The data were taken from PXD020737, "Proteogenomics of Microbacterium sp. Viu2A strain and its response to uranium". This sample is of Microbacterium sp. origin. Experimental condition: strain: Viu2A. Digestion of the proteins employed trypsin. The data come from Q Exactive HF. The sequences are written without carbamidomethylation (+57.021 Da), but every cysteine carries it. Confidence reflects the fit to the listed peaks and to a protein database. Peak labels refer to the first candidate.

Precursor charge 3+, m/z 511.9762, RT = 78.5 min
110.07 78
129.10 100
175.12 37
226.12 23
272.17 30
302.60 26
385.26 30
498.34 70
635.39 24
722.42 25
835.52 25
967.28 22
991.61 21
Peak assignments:
110.07,imm(H)
175.12,y(1)
272.17,y(2)
385.26,y(3)
498.34,y(4)
635.39,y(5)
722.42,y(6)
835.52,y(7)
991.61,y(9)
Plausible peptides: {"VSDKLGVISHLLPR": 0.99}
Modified residues: none
Calculated mass: 1532.9039 Da
Mass error: +1.9 ppm
Backbone bonds with an ion: 8 of 13
Observed mass: 1532.907 Da
Residues the ladder does not order: V1-L5, G6-V7